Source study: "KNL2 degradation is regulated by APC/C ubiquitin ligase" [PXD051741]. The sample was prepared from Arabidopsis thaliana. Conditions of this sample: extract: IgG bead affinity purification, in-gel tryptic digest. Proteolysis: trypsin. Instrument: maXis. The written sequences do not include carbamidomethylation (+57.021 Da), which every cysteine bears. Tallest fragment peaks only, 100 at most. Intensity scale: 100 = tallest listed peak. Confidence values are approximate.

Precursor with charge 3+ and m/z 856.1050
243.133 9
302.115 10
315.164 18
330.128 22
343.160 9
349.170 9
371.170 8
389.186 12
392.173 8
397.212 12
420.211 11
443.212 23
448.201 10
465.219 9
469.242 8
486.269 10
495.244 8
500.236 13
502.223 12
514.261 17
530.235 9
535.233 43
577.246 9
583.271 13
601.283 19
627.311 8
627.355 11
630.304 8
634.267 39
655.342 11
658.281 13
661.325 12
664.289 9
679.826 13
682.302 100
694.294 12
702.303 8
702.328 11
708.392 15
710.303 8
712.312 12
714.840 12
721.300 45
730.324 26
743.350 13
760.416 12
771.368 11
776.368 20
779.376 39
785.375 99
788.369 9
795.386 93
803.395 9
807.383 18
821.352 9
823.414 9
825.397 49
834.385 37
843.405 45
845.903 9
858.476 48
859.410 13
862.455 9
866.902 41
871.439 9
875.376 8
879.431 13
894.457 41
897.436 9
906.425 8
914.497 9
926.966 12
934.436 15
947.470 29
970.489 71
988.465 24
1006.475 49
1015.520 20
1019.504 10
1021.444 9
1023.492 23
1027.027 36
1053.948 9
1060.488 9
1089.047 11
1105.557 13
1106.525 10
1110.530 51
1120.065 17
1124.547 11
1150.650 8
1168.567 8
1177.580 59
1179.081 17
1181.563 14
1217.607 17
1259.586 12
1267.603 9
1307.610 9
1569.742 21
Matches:
1) LVDWLSEYDILLSSSHPTIYSK [strong, 90%]
Mods: none
Monoisotopic mass: 2565.3003 Da
Mass error: -2.8 ppm
Explained intensity: 18%
Cleavages seen: 10 of 21
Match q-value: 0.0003
Measured neutral mass: 2565.293 Da
Order taken from the database: L1-V2, D9-S13, S14-H16, P17-I19, Y20-K22
Interpreted peaks: 397.21 y3, 708.39 y6, 1019.50 y9, 862.46 y15²⁺, 926.97 y16²⁺, 970.49 y17²⁺, 1027.03 y18²⁺, 1120.07 y19²⁺, 1177.58 y20²⁺, 514.26 b4, 627.36 b5, 1006.48 b8, 1168.57 y20-H2O²⁺, 988.47 b8-H2O, 486.27 a4